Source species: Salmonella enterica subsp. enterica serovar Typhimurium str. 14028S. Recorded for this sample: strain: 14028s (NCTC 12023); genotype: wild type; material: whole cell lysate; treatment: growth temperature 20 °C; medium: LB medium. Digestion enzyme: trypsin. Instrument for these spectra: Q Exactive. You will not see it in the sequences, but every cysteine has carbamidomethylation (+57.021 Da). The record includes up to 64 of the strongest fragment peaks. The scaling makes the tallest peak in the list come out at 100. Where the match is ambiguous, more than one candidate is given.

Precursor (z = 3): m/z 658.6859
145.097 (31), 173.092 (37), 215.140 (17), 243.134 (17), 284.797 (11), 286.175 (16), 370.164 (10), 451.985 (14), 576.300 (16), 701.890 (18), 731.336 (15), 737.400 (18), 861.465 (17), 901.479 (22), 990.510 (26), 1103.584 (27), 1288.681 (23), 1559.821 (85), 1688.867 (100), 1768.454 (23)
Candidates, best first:
1. TAIESALNALETALKGEDK	probable
Modifications: none
Calculated monoisotopic mass: 1973.0317 Da
Mass error: +2.1 ppm
Explained intensity: 80%
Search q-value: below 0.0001
Residues whose order the peaks leave open: T1-A2, S5-L7, N8-A9, T12-L14, K15-K19
Peak assignments: 145.097 a2+ | 173.092 b2+ | 215.140 IE-CO internal | 243.134 IE internal | 286.175 b3+ | 576.300 y5+ | 861.465 y8+ | 901.479 y17++ | 990.510 y9+ | 1103.584 y10+ | 1288.681 y12+ | 1559.821 y15+ | 1688.867 y16+